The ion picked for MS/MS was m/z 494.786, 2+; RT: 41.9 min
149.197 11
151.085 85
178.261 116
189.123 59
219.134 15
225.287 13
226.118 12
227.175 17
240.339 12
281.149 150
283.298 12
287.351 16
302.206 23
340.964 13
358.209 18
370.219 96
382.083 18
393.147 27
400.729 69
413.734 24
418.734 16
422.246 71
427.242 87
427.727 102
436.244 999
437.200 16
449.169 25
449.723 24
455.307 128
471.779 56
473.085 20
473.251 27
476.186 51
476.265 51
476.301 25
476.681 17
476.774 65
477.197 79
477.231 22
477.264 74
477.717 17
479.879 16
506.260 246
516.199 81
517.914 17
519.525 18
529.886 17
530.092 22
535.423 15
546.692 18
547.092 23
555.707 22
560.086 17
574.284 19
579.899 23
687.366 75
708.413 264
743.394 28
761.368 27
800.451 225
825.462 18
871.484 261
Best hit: KQTSEILAV (confidence 95%)
Elemental formula: C43H77N11O15; Calculated mass: 987.5601 Da; Share of listed intensity explained: 46%; Bond coverage: 5 of 8; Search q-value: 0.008; Protein: Uveal autoantigen with coiled-coil domains and ankyrin repeats (UACA, Q9BZF9); Residues: 1095-1103; Species: Homo sapiens; Observed mass: 987.557 Da; Order taken from the database: K1-T3, S4-E5
Annotated peaks: 189.123 (y2), 227.175 (int(IL)), 302.206 (y3), 358.209 (b3), 400.729 (b7^2), 427.242 (b8-H2O^2), 427.727 (b8-NH3^2), 436.244 (b8^2), 574.284 (b5), 687.366 (b6), 800.451 (b7), 871.484 (b8)

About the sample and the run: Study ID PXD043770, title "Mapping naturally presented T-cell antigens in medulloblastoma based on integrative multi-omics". Source organism: Homo sapiens. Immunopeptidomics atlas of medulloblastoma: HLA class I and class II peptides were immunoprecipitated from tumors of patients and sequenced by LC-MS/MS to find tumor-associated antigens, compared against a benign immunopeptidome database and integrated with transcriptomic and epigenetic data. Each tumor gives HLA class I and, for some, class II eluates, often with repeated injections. Digestion enzyme: none used. The instrument was Orbitrap Fusion Lumos, and the fragmentation method was CID.